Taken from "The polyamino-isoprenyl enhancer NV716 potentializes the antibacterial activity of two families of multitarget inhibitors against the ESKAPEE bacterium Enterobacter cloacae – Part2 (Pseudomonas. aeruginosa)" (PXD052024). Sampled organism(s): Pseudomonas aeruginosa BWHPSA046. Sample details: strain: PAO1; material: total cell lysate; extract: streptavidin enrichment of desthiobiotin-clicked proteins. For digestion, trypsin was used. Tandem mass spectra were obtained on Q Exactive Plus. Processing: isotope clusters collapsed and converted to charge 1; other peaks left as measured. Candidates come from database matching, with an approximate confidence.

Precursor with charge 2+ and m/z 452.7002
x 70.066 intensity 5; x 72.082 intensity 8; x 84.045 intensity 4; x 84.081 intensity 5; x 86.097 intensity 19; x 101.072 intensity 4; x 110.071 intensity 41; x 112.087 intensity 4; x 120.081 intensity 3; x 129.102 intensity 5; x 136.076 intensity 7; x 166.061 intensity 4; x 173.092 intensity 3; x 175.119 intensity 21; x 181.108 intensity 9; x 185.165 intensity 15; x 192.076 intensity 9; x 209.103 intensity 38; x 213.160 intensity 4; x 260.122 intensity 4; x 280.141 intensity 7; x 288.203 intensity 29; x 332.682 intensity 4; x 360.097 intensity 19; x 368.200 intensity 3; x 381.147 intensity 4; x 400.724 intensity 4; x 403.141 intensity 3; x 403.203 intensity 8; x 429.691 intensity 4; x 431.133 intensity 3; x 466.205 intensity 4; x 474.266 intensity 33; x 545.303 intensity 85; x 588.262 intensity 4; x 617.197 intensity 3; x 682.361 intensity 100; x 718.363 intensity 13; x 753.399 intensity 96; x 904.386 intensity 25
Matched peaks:
682.361,y(6)
753.399,y(7)
545.303,y(5)
110.071,imm(H)
209.103,int. AH
474.266,y(4)
288.203,y(2)
904.386,parent
175.119,y(1)
360.097,b(3)
86.097,imm(L/I)
181.108,int. AH-CO
280.141,int. AHA
332.682,y(6)-H2O 2+
112.087,imm(R-NH3)
84.045,imm(E-H2O)
617.197,b(6)
403.141,a(4)
431.133,b(4)
368.200,y(7)-H2O 2+
Leading candidate: C(+47.98)AHAGELR (confidence 90%)
Mods: trioxidation on C1 | Chemical formula: C34H57N13O14S | Theoretical neutral mass: 903.3869 Da | Bond coverage: 6 of 7 | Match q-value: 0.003 | From protein: NAD-specific glutamate dehydrogenase (gdhB, Q9HZE0) | Organism: Pseudomonas aeruginosa | Precursor neutral mass: 903.386 Da | Residues whose order the peaks leave open: G5-E6